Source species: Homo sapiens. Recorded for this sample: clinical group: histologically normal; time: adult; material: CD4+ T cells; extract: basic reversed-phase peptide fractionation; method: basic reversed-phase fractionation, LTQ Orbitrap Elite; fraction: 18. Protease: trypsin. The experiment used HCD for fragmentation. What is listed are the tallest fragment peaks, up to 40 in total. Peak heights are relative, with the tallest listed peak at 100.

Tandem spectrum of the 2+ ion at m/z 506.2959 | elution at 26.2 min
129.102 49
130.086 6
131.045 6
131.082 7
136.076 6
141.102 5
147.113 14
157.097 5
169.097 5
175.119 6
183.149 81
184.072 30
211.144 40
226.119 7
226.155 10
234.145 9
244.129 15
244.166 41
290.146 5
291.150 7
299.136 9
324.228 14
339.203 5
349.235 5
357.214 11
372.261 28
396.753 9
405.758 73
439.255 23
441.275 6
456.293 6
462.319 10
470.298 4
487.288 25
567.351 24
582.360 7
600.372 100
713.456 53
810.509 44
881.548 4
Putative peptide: [Carbamyl]-SAPILDKPK (0.99)
Modifications: carbamylation on the N-terminus | Molecular formula: C45H78N12O14 | Calculated mass: 1010.5760 Da | Error: +1.2 ppm | Share of listed intensity explained: 91% | Backbone bonds with an ion: 8 of 8 | From protein: WAS/WASL-interacting protein family member 1 (WIPF1, O43516) | Neutral mass: 1010.577 Da | Residues whose order the peaks leave open: none
Fragment matches:
129.102 49 y1-H2O
130.086 6 y1-NH3
131.045 6 b1
131.082 7 none
136.076 6 none
141.102 5 internal-AP-CO
147.113 14 y1
157.097 5 none
169.097 5 internal-AP
175.119 6 none
183.149 81 internal-PI-CO
184.072 30 b2-H2O
211.144 40 internal-PI
226.119 7 none
226.155 10 y2-H2O
234.145 9 none
244.129 15 internal-DK
244.166 41 y2
290.146 5 none
291.150 7 none
299.136 9 b3
324.228 14 internal-PIL
339.203 5 none
349.235 5 none
357.214 11 internal-LDK
372.261 28 y3
396.753 9 y7-H2O^2
405.758 73 y7^2
439.255 23 internal-PILD
441.275 6 y8^2
456.293 6 none
462.319 10 none
470.298 4 internal-ILDK
487.288 25 y4
567.351 24 internal-PILDK
582.360 7 y5-H2O
600.372 100 y5
713.456 53 y6
810.509 44 y7
881.548 4 y8